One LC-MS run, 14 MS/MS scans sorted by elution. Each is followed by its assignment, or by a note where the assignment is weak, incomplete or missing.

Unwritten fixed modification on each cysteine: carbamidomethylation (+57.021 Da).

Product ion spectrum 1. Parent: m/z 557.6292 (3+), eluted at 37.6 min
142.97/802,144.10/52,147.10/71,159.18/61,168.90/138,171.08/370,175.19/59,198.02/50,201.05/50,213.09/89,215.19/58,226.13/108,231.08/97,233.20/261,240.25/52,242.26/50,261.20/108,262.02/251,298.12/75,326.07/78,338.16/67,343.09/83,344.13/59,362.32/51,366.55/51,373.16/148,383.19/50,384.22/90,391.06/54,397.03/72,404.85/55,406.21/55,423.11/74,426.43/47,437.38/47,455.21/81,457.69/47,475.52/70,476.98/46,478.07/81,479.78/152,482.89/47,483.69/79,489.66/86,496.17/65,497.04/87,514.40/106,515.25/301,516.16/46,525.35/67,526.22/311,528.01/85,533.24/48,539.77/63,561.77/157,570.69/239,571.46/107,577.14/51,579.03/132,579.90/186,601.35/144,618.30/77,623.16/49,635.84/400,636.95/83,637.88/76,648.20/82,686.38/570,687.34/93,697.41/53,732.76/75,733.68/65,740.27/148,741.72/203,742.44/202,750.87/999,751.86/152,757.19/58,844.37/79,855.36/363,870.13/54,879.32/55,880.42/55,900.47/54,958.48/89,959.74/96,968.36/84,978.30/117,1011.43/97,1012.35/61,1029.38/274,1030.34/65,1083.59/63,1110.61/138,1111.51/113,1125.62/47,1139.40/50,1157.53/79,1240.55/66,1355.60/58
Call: AVETLQANSRPIEN[+0.9840]K
Confidence in the match: firm
Alternatives: -
Annotation:
m/z 142.97: a_2
m/z 147.10: y_1
m/z 171.08: b_2
m/z 262.02: y_2
m/z 373.16: y_3-18 or a_4
m/z 383.19: b_4-18
m/z 391.06: y_3
m/z 457.69: b_9^2
m/z 479.78: y_8^2
m/z 496.17: b_5-18
m/z 514.40: b_5
m/z 515.25: y_9^2
m/z 601.35: y_5
m/z 635.84: y_11^2
m/z 686.38: y_12^2
m/z 740.27: y_6-17
m/z 750.87: y_13^2
m/z 844.37: y_7
m/z 958.48: y_8
m/z 1029.38: y_9
m/z 1030.34: y_9 13C
m/z 1157.53: y_10

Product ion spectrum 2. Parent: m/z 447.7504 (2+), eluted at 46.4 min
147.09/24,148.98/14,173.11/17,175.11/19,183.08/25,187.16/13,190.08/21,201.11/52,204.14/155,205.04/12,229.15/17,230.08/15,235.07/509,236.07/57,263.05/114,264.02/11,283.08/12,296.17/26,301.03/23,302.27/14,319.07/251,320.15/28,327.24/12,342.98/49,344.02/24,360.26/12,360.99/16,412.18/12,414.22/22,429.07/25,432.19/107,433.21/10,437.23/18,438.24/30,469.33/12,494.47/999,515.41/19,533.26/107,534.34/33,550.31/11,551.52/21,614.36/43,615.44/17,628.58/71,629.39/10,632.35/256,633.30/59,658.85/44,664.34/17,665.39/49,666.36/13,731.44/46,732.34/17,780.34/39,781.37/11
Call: YVVTIN[+0.9840]GK
Confidence in the match: firm
Alternatives: -
Annotation:
m/z 147.09: y_1
m/z 204.14: y_2
m/z 235.07: a_2
m/z 263.05: b_2
m/z 301.03: y_3-18
m/z 319.07: y_3
m/z 414.22: y_4-18
m/z 432.19: y_4
m/z 433.21: y_4 13C
m/z 533.26: y_5
m/z 534.34: y_5 13C
m/z 614.36: y_6-18
m/z 615.44: y_6-18 13C
m/z 632.35: y_6
m/z 633.30: y_6 13C
m/z 731.44: y_7
m/z 732.34: y_7 13C

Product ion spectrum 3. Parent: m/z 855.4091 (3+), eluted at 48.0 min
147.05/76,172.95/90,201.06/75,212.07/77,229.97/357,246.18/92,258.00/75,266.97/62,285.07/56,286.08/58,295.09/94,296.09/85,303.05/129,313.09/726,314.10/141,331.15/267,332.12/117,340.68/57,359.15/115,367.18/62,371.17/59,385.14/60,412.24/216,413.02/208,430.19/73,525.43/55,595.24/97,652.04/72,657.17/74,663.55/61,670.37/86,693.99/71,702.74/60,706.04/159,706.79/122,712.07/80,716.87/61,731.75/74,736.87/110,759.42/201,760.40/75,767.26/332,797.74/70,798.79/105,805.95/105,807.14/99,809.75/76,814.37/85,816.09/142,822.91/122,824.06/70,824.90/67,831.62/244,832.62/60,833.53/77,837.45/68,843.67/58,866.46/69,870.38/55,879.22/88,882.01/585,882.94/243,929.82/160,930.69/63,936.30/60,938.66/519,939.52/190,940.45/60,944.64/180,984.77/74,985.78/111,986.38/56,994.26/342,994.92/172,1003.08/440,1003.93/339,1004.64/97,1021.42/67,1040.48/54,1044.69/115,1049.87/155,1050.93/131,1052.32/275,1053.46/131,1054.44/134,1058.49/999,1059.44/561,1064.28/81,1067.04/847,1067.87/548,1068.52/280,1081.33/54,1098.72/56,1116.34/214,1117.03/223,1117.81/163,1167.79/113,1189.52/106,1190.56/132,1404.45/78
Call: DNTVQEITETNQHPSHQEDIVK picked at isotope +2
Confidence in the match: firm
Alternatives: -
Annotation:
m/z 147.05: y_1
m/z 212.07: b_2-18
m/z 229.97: b_2
m/z 246.18: y_2
m/z 303.05: a_3
m/z 313.09: b_3-18
m/z 331.15: b_3
m/z 359.15: y_3
m/z 412.24: b_4-18
m/z 430.19: b_4
m/z 595.24: y_10^2
m/z 767.26: y_13^2
m/z 831.62: y_14^2
m/z 882.01: y_15^2
m/z 938.66: y_16^2
m/z 1003.08: y_17^2
m/z 1044.69: b_18^2
m/z 1052.32: y_9
m/z 1053.46: y_9 13C
m/z 1067.04: y_18^2
m/z 1117.03: y_19^2
m/z 1189.52: y_10

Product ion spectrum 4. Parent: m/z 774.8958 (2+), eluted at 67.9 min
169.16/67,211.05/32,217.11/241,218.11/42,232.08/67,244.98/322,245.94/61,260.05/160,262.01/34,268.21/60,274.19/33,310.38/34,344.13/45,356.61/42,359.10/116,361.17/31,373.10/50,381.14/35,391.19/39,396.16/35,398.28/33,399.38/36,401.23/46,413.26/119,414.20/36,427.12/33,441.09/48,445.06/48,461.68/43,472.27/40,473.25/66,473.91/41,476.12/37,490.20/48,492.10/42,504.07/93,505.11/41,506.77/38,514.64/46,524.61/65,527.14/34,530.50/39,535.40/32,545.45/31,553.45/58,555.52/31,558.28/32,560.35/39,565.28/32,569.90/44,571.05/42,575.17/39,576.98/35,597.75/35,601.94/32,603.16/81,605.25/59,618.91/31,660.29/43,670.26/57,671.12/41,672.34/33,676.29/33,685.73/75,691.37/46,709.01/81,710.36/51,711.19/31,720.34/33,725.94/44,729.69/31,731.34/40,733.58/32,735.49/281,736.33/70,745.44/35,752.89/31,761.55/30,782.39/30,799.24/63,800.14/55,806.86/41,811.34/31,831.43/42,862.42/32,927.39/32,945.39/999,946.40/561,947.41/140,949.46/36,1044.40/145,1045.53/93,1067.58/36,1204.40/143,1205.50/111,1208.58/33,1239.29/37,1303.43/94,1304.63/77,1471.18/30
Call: IMVCVPSGVTEVEK picked at isotope +1
Confidence in the match: firm
Alternatives: -
Annotation:
m/z 217.11: a_2
m/z 244.98: b_2
m/z 344.13: b_3
m/z 476.12: a_4
m/z 504.07: b_4 or y_4
m/z 575.17: a_5
m/z 603.16: b_5
m/z 605.25: y_5
m/z 709.01: y_13-18^2
m/z 927.39: y_9-18
m/z 945.39: y_9
m/z 946.40: y_9 13C
m/z 1044.40: y_10 or b_10
m/z 1204.40: y_11
m/z 1205.50: y_11 13C
m/z 1303.43: y_12

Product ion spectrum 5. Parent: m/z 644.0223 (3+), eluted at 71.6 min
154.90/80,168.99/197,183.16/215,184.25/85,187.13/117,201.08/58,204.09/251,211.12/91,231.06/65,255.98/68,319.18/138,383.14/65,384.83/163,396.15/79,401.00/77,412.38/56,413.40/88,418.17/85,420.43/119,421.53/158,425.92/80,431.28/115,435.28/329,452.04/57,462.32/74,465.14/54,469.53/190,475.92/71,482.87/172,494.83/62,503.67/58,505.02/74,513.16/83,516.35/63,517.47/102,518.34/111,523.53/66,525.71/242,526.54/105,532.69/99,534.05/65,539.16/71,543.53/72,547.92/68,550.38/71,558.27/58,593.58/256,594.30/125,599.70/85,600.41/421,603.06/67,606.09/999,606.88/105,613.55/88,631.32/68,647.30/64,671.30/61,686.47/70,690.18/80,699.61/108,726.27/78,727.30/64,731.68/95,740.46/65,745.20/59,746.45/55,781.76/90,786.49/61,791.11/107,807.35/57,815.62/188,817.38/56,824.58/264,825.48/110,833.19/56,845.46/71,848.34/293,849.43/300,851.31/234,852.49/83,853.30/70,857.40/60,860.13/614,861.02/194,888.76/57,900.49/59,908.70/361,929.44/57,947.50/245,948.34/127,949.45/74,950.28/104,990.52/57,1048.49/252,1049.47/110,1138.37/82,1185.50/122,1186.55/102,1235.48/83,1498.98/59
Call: LPASYVIHTVGPIYVDGK picked at isotope +1
Confidence in the match: firm
Alternatives: -
Annotation:
m/z 183.16: a_2
m/z 187.13: y_2-17
m/z 204.09: y_2
m/z 211.12: b_2
m/z 319.18: y_3
m/z 418.17: y_4
m/z 482.87: b_9-18^2
m/z 593.58: y_11^2
m/z 606.09: y_17^3
m/z 631.32: b_6
m/z 699.61: y_13^2
m/z 815.62: y_15-18^2
m/z 824.58: y_15^2
m/z 848.34: y_8
m/z 860.13: y_16^2
m/z 908.70: y_17^2
m/z 929.44: y_9-18
m/z 947.50: y_9
m/z 948.34: y_9 13C
m/z 1048.49: y_10
m/z 1049.47: y_10 13C
m/z 1185.50: y_11
m/z 1186.55: y_11 13C

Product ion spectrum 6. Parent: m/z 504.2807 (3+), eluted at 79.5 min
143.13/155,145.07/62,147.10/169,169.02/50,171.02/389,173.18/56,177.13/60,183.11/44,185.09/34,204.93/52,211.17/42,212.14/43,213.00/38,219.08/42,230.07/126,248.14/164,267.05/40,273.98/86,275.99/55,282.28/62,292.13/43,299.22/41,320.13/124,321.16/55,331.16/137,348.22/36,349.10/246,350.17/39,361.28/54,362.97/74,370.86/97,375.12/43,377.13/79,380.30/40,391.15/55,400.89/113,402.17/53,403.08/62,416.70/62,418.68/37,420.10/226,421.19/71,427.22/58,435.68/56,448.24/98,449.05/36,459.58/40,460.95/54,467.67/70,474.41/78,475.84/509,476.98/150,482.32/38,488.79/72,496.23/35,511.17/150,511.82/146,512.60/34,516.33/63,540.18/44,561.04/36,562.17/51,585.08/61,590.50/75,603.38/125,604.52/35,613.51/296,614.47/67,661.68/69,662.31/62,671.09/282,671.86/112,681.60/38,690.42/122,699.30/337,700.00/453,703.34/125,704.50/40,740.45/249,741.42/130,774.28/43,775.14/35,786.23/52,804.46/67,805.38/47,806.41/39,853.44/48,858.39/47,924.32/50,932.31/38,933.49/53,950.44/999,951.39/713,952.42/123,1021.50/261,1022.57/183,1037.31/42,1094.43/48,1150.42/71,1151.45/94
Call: LGN[+0.9840]GFAPIHELLTK
Confidence in the match: good
Alternatives: -
Annotation:
m/z 143.13: a_2
m/z 147.10: y_1
m/z 171.02: b_2
m/z 230.07: y_2-18
m/z 248.14: y_2
m/z 361.28: y_3
m/z 370.86: y_6^2
m/z 427.22: y_7^2
m/z 474.41: y_4
m/z 475.84: y_8^2
m/z 511.17: y_9^2
m/z 603.38: y_5
m/z 604.52: y_5 13C
m/z 613.51: y_11^2
m/z 671.09: y_12^2
m/z 690.42: y_13-18^2
m/z 699.30: y_13^2
m/z 740.45: y_6
m/z 741.42: y_6 13C
m/z 853.44: y_7
m/z 950.44: y_8
m/z 951.39: y_8 13C
m/z 1021.50: y_9
m/z 1022.57: y_9 13C

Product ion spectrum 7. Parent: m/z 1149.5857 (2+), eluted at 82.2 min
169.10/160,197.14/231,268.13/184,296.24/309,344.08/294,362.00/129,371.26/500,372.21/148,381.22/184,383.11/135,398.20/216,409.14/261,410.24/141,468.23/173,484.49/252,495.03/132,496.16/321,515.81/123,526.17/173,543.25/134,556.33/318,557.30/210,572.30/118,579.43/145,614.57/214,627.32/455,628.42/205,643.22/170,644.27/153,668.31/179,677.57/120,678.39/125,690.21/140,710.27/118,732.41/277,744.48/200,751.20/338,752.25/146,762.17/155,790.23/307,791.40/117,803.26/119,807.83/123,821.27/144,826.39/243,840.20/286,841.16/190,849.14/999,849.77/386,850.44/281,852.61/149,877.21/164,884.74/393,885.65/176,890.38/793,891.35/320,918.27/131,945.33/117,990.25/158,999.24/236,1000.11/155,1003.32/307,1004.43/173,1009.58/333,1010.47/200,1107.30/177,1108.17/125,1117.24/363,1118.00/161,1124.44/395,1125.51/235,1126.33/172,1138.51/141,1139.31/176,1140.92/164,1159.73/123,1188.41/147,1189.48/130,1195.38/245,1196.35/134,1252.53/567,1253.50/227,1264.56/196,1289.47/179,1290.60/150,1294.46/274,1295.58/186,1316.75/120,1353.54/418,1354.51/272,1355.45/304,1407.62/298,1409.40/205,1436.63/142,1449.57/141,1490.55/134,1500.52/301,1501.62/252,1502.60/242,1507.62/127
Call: TGHLFAYQGYGVIPDVM[+15.9949]TLAK picked at isotope +1
Confidence in the match: firm
Alternatives: -
Annotation:
m/z 268.13: a_3
m/z 296.24: b_3
m/z 381.22: a_4
m/z 409.14: b_4
m/z 556.33: b_5
m/z 579.43: y_5
m/z 627.32: b_6
m/z 628.42: b_6 13C
m/z 678.39: y_6
m/z 790.23: b_7
m/z 791.40: b_7 13C
m/z 890.38: y_8
m/z 891.35: y_8 13C
m/z 918.27: b_8
m/z 1003.32: y_9
m/z 1004.43: y_9 13C
m/z 1138.51: b_10
m/z 1159.73: y_11
m/z 1195.38: b_11
m/z 1196.35: b_11 13C
m/z 1294.46: b_12
m/z 1295.58: b_12 13C
m/z 1407.62: b_13
m/z 1507.62: y_14

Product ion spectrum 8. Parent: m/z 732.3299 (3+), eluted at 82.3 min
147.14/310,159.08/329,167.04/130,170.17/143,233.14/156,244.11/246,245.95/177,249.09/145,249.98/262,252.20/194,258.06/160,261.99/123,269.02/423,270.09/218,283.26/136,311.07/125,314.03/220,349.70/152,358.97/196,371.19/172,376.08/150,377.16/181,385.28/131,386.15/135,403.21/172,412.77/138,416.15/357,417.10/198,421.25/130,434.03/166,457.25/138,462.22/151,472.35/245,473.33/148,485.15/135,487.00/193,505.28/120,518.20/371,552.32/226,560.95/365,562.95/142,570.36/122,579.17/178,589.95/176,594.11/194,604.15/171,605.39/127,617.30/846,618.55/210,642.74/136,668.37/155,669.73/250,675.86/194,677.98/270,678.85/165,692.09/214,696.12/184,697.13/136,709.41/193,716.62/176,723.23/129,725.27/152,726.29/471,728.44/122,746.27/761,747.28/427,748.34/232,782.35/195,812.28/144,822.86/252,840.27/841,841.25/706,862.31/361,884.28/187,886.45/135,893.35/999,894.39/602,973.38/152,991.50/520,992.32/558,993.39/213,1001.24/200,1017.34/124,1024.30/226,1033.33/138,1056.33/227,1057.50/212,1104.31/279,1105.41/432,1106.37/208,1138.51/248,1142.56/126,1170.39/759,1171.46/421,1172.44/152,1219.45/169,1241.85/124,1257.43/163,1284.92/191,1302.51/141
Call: MHFYFNPSNYFEVDQQK picked at isotope +1
Confidence in the match: firm
Alternatives: -
Annotation:
m/z 147.14: y_1
m/z 258.06: y_2-17
m/z 269.02: b_2
m/z 386.15: y_3-17
m/z 403.21: y_3
m/z 416.15: b_3
m/z 518.20: y_4
m/z 579.17: b_4
m/z 617.30: y_5
m/z 677.98: y_11^2
m/z 726.29: b_5
m/z 746.27: y_6
m/z 747.28: y_6 13C
m/z 812.28: a_6
m/z 840.27: b_6
m/z 893.35: y_7
m/z 894.39: y_7 13C
m/z 1024.30: b_8 or b_16^2
m/z 1138.51: b_9
m/z 1170.39: y_9
m/z 1171.46: y_9 13C
m/z 1257.43: y_10

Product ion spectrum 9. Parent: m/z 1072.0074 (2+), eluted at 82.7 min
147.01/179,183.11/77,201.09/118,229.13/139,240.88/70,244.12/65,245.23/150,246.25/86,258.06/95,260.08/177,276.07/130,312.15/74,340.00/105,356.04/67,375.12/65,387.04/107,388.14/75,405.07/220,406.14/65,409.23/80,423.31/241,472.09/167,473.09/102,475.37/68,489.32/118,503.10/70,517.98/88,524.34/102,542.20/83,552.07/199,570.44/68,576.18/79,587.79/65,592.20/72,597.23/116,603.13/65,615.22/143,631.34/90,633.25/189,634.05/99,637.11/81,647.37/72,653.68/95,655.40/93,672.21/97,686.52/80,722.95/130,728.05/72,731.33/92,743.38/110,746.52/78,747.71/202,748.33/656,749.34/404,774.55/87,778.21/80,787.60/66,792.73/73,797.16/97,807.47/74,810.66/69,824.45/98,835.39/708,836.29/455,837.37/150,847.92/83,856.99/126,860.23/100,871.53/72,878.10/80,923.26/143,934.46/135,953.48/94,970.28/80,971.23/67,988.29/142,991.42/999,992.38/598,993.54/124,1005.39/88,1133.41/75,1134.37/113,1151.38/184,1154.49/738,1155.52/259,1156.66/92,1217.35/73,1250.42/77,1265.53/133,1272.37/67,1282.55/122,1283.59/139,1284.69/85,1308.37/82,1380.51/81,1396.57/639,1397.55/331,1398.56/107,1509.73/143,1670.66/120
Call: EVEDCINQYGVSPVEYLK picked at isotope +1
Confidence in the match: firm
Alternatives: -
Annotation:
m/z 147.01: y_1
m/z 201.09: a_2
m/z 229.13: b_2
m/z 260.08: y_2
m/z 340.00: b_3-18
m/z 405.07: y_3-18
m/z 423.31: y_3
m/z 473.09: b_4
m/z 552.07: y_4
m/z 615.22: b_5-18
m/z 633.25: y_5-18 or b_5
m/z 728.05: b_6-18
m/z 731.33: y_6-17
m/z 748.33: y_6
m/z 749.34: y_6 13C
m/z 835.39: y_7
m/z 836.29: y_7 13C
m/z 860.23: b_7
m/z 934.46: y_8
m/z 970.28: b_8-18
m/z 988.29: b_8
m/z 991.42: y_9
m/z 992.38: y_9 13C
m/z 1133.41: b_9-18
m/z 1134.37: b_9-17
m/z 1151.38: b_9
m/z 1154.49: y_10
m/z 1155.52: y_10 13C
m/z 1265.53: y_11-17
m/z 1282.55: y_11
m/z 1396.57: y_12
m/z 1397.55: y_12 13C
m/z 1509.73: y_13

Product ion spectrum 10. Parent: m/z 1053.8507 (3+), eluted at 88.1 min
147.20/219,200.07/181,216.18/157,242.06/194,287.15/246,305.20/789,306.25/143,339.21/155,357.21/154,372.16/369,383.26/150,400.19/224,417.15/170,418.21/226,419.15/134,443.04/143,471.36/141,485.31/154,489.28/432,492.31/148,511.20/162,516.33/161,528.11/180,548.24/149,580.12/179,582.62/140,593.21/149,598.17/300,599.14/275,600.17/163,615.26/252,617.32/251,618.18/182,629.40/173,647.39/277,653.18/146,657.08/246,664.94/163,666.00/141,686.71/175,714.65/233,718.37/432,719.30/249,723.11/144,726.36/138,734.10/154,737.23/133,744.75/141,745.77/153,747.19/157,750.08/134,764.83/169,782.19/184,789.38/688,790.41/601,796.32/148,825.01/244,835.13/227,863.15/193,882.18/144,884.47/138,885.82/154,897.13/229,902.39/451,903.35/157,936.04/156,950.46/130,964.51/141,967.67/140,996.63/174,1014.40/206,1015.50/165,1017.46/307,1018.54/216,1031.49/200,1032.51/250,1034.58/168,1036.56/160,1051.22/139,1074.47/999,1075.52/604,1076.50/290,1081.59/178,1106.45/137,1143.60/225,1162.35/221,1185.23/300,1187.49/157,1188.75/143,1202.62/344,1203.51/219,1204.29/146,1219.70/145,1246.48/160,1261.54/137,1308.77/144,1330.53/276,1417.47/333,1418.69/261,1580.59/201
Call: TANLQSPTFAMVTDTYSQQGDIATQAISAK picked at isotope +1
Confidence in the match: firm
Alternatives: -
Annotation:
m/z 147.20: y_1
m/z 200.07: y_2-18
m/z 287.15: b_3 or y_3-18
m/z 305.20: y_3
m/z 372.16: a_4
m/z 400.19: b_4
m/z 418.21: y_4
m/z 489.28: y_5
m/z 511.20: b_5-17
m/z 615.26: b_6
m/z 617.32: y_6
m/z 718.37: y_7
m/z 719.30: y_7 13C
m/z 789.38: y_8
m/z 796.32: b_8-17
m/z 884.47: y_9-18
m/z 902.39: y_9
m/z 903.35: y_9 13C
m/z 1014.40: b_10-17
m/z 1015.50: b_10-17 13C
m/z 1017.46: y_10
m/z 1018.54: y_10 13C
m/z 1031.49: b_10
m/z 1074.47: y_11
m/z 1075.52: y_11 13C
m/z 1185.23: b_22^2
m/z 1202.62: y_12
m/z 1203.51: y_12 13C
m/z 1261.54: b_12
m/z 1330.53: y_13

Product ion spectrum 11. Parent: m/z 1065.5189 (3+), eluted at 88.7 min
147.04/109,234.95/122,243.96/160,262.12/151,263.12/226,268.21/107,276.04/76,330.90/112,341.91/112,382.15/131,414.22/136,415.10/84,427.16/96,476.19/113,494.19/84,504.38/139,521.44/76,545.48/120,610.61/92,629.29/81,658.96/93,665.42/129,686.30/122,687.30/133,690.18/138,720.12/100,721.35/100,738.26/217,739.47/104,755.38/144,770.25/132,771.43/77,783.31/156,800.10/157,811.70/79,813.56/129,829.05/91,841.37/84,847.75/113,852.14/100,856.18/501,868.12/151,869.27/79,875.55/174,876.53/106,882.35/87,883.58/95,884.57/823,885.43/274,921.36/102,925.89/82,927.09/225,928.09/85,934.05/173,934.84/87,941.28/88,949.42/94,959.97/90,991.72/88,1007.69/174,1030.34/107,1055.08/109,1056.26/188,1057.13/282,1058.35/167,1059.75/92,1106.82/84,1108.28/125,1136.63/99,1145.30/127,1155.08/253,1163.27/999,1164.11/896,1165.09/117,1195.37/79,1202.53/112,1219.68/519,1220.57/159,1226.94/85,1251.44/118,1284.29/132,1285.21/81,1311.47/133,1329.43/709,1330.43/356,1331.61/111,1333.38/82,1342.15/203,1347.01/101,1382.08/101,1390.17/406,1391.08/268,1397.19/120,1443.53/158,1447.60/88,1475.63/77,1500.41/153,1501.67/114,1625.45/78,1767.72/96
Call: LGENPDELPN[+0.9840]GYLIDNKDETQFTLTLDK picked at isotope +1
Confidence in the match: speculative
Alternatives: LGENPDELPNGYLIDNKDETQ[+0.9840]FTLTLDK picked at isotope +1 (speculative); LGEN[+0.9840]PDELPNGYLIDNKDETQFTLTLDK picked at isotope +1 (speculative); LGENPDELPNGYLIDN[+0.9840]KDETQFTLTLDK picked at isotope +1 (speculative)
Annotation for the leading candidate:
m/z 147.04: y_1
m/z 262.12: y_2
m/z 414.22: b_4
m/z 476.19: y_4
m/z 494.19: b_5-17
m/z 720.12: y_12^2
m/z 755.38: b_7
m/z 1163.27: y_20^2
m/z 1195.37: y_10
m/z 1219.68: y_21^2
m/z 1342.15: y_23^2
m/z 1447.60: y_25^2

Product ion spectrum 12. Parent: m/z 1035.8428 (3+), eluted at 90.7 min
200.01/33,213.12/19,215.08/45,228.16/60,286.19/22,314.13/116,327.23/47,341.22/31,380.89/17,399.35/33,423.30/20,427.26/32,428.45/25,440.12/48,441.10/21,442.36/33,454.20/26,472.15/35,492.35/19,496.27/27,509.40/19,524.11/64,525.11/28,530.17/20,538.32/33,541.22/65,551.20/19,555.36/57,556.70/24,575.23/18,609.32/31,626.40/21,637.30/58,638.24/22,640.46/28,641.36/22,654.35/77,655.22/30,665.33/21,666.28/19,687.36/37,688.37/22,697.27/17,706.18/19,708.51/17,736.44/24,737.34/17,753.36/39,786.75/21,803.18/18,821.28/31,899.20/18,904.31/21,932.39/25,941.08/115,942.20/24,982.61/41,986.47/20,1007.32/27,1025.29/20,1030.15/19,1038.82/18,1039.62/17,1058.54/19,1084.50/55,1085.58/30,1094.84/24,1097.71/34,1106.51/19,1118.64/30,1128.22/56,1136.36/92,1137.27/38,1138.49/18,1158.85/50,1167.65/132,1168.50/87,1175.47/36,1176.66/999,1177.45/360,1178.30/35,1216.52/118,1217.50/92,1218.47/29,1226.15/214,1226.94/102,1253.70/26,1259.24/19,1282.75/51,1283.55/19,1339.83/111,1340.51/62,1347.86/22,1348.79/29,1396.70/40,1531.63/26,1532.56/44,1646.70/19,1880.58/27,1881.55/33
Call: VDVINLVPSGTEPHDWEPSTEDIANLEK picked at isotope +1
Confidence in the match: good
Alternatives: -
Annotation:
m/z 215.08: b_2
m/z 286.19: a_3
m/z 314.13: b_3
m/z 427.26: b_4
m/z 541.22: b_5
m/z 637.30: b_6-17
m/z 638.24: b_6-17 13C
m/z 654.35: b_6
m/z 655.22: b_6 13C
m/z 687.36: y_6
m/z 736.44: b_7-17
m/z 753.36: b_7
m/z 941.08: y_16^2
m/z 1084.50: y_19^2
m/z 1128.22: y_20^2
m/z 1167.65: y_21-18^2
m/z 1176.66: y_21^2
m/z 1216.52: y_11
m/z 1217.50: y_11 13C
m/z 1226.15: y_22^2
m/z 1282.75: y_23^2
m/z 1339.83: y_24^2
m/z 1531.63: y_13
m/z 1646.70: y_14

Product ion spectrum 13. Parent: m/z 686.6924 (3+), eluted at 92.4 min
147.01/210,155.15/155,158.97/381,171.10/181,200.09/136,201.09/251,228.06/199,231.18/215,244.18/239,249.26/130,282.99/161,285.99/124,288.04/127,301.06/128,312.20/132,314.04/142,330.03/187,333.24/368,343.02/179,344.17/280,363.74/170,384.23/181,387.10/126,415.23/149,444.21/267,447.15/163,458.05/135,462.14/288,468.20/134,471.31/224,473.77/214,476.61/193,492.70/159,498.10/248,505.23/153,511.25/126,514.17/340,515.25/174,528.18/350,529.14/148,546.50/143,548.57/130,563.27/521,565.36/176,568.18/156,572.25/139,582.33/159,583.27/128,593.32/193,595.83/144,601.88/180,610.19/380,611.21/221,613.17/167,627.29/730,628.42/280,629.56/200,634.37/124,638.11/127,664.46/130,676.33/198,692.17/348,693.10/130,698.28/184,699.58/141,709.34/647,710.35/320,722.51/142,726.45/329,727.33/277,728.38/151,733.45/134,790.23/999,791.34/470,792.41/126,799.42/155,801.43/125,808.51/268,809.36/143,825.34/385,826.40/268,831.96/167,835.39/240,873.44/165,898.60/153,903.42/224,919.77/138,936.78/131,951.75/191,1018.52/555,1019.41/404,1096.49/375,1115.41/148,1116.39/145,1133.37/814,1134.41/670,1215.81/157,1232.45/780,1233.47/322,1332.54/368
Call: VNEGNLVVVDDINLTEWK picked at isotope +1
Confidence in the match: good
Alternatives: -
Annotation:
m/z 147.01: y_1
m/z 158.97: imm. W
m/z 333.24: y_2
m/z 343.02: b_3
m/z 444.21: y_3-18
m/z 462.14: y_3
m/z 514.17: b_5
m/z 563.27: y_4
m/z 610.19: b_6-17
m/z 627.29: b_6
m/z 628.42: b_6 13C
m/z 634.37: b_12^2
m/z 676.33: y_5
m/z 709.34: b_7-17
m/z 710.35: b_7-17 13C
m/z 726.45: b_7
m/z 790.23: y_6
m/z 791.34: y_6 13C
m/z 825.34: b_8
m/z 903.42: y_7
m/z 1018.52: y_8
m/z 1019.41: y_8 13C
m/z 1133.37: y_9
m/z 1134.41: y_9 13C
m/z 1232.45: y_10
m/z 1233.47: y_10 13C

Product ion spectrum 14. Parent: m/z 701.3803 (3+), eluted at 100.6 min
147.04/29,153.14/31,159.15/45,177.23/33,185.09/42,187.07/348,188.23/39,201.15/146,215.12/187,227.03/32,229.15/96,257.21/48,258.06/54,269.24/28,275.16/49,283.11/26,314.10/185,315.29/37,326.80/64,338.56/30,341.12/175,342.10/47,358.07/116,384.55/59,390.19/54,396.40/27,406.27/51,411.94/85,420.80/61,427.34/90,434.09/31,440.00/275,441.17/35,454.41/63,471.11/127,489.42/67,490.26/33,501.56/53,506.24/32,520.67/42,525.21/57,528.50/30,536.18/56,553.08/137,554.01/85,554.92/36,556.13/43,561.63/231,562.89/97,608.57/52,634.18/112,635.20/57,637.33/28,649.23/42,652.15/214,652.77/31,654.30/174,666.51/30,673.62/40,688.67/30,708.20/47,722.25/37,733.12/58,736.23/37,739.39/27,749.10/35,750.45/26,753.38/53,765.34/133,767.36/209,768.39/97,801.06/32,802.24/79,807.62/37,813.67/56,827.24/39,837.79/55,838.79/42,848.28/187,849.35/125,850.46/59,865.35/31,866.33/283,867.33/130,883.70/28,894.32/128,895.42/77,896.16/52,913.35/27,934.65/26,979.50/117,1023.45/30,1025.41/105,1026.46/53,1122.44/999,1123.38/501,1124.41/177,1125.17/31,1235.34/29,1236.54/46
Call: TLVLPENVIPMELYVDQK picked at isotope +1
Confidence in the match: firm
Alternatives: -
Annotation:
m/z 147.04: y_1
m/z 187.07: a_2
m/z 215.12: b_2
m/z 258.06: y_2-17
m/z 275.16: y_2
m/z 314.10: b_3
m/z 390.19: y_3
m/z 427.34: b_4
m/z 471.11: y_4-18
m/z 506.24: b_5-18
m/z 561.63: y_9^2
m/z 634.18: y_5-18
m/z 652.15: y_5
m/z 765.34: y_6
m/z 767.36: b_7
m/z 768.39: b_7 13C
m/z 837.79: y_14^2
m/z 866.33: b_8
m/z 867.33: b_8 13C
m/z 894.32: y_7
m/z 895.42: y_7 13C
m/z 979.50: b_9
m/z 1025.41: y_8
m/z 1026.46: y_8 13C
m/z 1122.44: y_9
m/z 1123.38: y_9 13C

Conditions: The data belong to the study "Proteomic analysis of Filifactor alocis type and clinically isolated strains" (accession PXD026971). The sample material stems from Filifactor alocis. Protein cleavage by trypsin. These are HCD spectra acquired on Orbitrap Fusion. Expect fragment mass errors of up to 0.5 m/z.